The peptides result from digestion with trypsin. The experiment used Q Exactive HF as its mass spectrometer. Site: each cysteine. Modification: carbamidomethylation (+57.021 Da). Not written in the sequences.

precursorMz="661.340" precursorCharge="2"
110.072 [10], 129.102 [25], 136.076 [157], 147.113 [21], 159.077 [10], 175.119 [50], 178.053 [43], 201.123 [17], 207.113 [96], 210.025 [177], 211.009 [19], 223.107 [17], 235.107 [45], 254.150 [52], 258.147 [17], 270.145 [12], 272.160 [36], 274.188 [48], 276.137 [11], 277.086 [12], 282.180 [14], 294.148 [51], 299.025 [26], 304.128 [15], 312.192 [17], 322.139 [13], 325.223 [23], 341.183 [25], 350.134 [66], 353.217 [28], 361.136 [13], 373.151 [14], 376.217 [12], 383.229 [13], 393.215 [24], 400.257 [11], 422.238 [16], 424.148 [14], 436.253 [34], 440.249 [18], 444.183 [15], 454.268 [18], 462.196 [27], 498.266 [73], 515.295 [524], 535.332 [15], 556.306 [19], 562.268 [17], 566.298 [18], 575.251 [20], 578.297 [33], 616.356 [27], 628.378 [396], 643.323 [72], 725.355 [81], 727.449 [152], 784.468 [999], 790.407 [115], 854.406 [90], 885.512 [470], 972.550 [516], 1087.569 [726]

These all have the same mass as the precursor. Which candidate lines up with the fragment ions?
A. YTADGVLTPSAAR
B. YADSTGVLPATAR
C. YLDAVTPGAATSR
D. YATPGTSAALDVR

Candidate B.

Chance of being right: 99%
Identified fragments: Imm-Y 136.076; TG internal 159.077; y1 175.119; a2 207.113; b2 235.107; TGV internal 258.147; PAT internal 270.145; LPA internal 282.180; a3 322.139; PATA internal 341.183; b3 350.134; DSTG internal 361.136; LPAT internal 383.229; y5-NH3 498.266; y5 515.295; y6 628.378; y7 727.449; y8 784.468; y9 885.512; y10 972.550; y11 1087.569